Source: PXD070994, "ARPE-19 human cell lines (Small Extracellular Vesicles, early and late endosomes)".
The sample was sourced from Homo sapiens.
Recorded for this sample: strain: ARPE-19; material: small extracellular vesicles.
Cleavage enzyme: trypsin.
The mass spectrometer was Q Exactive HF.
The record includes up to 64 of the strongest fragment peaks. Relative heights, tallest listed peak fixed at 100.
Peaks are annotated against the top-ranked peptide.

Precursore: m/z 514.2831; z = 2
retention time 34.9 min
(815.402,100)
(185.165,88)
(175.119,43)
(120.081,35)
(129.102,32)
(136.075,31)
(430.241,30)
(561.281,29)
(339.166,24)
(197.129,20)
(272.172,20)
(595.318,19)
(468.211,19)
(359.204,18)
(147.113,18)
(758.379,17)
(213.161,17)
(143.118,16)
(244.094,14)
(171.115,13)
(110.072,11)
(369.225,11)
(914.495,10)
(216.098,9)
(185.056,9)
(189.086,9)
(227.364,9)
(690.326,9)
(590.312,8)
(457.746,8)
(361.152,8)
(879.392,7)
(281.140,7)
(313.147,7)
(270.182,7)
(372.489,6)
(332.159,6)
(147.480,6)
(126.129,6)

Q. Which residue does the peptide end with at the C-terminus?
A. The residue is arginine (R).

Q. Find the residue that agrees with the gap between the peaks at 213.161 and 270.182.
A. Spacing 57.021 -> glycine (G), residue mass 57.021.

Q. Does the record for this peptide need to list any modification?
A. Modifications to report: none.

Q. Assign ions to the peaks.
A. {"175.119": "y1 +R", "595.318": "y5", "758.379": "y6 +Y", "815.402": "y7 +G", "457.746": "y8²⁺ +V", "213.161": "b2 +LV", "270.182": "b3 +G", "185.165": "a2", "143.118": "internal-AV-CO", "171.115": "internal-AV", "136.075": "immonium Y"}

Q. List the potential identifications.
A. LVGYSAVYR - almost certain

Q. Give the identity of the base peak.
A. The signal at m/z 815.402 corresponds to y7, namely the last 7 residues (GYSAVYR), charge 1+.